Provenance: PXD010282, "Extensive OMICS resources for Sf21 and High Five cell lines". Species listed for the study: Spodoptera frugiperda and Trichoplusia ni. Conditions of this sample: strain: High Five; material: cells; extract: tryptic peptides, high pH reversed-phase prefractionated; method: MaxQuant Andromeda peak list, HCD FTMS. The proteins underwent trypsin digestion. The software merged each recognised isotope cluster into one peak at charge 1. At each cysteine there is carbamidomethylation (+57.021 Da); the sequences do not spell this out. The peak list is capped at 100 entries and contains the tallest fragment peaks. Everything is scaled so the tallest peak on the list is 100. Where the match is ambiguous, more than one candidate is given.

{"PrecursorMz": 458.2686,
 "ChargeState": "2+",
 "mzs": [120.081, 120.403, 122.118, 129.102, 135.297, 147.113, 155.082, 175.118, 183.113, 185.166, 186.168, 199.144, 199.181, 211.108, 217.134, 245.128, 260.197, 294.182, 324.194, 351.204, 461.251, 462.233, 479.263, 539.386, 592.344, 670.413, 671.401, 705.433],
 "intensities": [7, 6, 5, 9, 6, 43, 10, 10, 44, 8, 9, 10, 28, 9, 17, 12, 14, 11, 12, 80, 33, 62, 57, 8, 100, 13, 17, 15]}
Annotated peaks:
| m/z | ion |
|---|---|
| 147.113 | y(1) +K |
| 294.182 | y(2) +F |
| 351.204 | y(3) +G |
| 479.263 | y(4) +Q |
| 592.344 | y(5) +I |
| 705.433 | y(6) +I |
| 211.108 | b(2) +(pyro)-QV |
| 324.194 | b(3) +I |
| 129.102 | y(1)-H2O |
| 461.251 | y(4)-H2O |
| 462.233 | y(4)-NH3 |
| 183.113 | a(2) |
| 120.081 | imm. F |
Matches:
* (pyro)-QVIIQGFK (99%)
Modifications: cyclisation to pyroglutamate on the N-terminus; Elemental formula: C44H70N10O11; Calculated mass: 914.5226 Da; Share of listed intensity explained: 74%; Neutral mass: 914.523 Da; Order taken from the database: Q1-V2